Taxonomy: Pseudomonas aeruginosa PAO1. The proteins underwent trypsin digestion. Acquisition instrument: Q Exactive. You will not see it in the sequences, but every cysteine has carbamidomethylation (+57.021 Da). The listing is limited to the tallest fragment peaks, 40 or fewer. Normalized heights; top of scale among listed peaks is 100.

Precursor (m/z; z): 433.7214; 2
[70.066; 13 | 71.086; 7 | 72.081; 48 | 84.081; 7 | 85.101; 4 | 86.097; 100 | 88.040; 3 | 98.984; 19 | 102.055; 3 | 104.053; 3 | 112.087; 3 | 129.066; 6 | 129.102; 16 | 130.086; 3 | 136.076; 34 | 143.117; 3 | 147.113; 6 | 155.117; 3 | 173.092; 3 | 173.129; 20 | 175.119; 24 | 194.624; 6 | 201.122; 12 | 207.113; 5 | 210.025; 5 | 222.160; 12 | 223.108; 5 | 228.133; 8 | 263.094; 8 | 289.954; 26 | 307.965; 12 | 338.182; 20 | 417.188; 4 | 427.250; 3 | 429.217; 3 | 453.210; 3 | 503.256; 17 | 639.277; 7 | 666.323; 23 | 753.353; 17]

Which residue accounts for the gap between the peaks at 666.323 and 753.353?
Observed difference: 87.030. Matching residue: serine (S). Residue mass: 87.032.

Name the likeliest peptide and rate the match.
- LSYAQER	strong, 95%

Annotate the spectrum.
- 86.10: L/I immonium
- 102.06: E immonium
- 112.09: R-NH3 immonium
- 136.08: Y immonium
- 173.13: a2+
- 175.12: y1+
- 201.12: b2+
- 503.26: y4+
- 666.32: y5+
- 753.35: y6+